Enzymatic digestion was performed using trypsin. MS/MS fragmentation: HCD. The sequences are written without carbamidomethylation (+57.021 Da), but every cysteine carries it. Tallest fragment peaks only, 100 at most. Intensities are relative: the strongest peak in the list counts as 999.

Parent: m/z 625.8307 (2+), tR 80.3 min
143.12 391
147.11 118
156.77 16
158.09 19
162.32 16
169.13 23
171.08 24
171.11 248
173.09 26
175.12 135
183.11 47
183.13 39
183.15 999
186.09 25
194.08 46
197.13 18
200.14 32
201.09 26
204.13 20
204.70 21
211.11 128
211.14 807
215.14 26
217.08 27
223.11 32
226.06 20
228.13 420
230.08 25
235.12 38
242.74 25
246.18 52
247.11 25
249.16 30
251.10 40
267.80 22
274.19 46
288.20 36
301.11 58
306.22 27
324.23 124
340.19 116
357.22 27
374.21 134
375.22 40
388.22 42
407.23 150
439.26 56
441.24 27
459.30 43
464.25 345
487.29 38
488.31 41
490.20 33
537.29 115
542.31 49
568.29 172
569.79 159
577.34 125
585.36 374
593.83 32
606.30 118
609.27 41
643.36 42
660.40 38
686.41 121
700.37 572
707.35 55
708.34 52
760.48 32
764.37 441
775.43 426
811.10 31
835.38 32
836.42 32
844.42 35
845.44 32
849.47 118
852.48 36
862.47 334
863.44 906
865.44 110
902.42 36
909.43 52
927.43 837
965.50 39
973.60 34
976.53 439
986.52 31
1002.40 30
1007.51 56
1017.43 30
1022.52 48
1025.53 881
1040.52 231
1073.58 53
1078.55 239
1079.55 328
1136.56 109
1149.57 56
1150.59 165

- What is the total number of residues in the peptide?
  Residues: 11.

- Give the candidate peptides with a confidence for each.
  1) LPIYGTGM(+15.99)NIR (confidence 0.99)

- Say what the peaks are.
  175.12 -> y1, 288.20 -> y2, 606.30 -> y5, 707.35 -> y6, 764.37 -> y7, 927.43 -> y8, 1040.52 -> y9, 211.14 -> b2, 324.23 -> b3, 487.29 -> b4, 158.09 -> y1-NH3, 542.31 -> y5-CH4SO, 700.37 -> y7-CH4SO, 863.44 -> y8-CH4SO, 909.43 -> y8-H2O, 976.53 -> y9-CH4SO, 1022.52 -> y9-H2O, 1073.58 -> y10-CH4SO, 306.22 -> b3-H2O, 183.15 -> a2, 459.30 -> a4, 593.83 -> parent-CH4SO++, 374.21 -> internal-PIY